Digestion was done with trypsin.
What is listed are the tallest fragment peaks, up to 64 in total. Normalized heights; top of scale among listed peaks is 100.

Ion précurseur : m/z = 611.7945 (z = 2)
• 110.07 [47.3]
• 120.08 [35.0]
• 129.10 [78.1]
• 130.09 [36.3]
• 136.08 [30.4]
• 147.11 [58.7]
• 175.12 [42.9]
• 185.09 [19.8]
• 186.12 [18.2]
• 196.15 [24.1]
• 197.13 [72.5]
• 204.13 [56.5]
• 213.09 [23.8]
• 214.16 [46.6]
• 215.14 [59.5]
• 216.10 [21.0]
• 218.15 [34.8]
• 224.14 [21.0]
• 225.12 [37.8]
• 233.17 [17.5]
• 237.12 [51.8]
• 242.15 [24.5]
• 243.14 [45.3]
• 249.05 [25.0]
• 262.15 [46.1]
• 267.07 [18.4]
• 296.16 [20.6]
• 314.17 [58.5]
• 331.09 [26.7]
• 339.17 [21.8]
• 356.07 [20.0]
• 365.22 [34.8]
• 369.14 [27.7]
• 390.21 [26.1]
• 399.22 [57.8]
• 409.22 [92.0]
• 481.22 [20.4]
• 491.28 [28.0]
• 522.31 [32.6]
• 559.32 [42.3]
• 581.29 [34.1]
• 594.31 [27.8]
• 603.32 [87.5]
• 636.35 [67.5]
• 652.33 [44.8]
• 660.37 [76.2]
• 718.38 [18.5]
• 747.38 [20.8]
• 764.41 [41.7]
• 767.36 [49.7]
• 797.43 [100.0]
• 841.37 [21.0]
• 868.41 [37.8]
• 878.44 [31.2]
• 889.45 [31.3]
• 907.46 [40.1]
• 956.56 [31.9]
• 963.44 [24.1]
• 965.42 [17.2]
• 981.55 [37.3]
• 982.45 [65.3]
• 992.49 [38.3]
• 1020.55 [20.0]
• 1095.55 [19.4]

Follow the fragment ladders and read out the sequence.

Precursor m/z 611.7945, charge 2+, neutral mass 1221.574 Da.

With water plus a proton (19.018) as the starting point, the y ladder from the C-terminus reads:
y1 175.12: +156.10 = R
y2 262.15: +87.03 = S
y3 409.22: +147.07 = F
y4 522.31: +113.09 = L/I
y5 636.35: +114.04 = N
y6 764.41: +128.06 = Q
y7 878.44: +114.03 = N
y8 992.49: +114.05 = N
Subtracting the last y ion from MH+: 230.09 = a gap that may be E + T, or M + V (this step gives no order)

These singly charged ions give only part of the sequence: <230.09>NNQNLFSR. L stands for leucine or isoleucine, which have the same mass.

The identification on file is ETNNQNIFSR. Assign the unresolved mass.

ET weighs 230.090, for the gap of 230.09.
Total: 1221.574 Da calculated, 1221.574 Da from the precursor.

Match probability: 99%
Matched peaks:
175.12: y1
262.15: y2
409.22: y3
522.31: y4
636.35: y5
764.41: y6
878.44: y7
992.49: y8
747.38: y6-NH3
213.09: b2-H2O
120.08: imm. F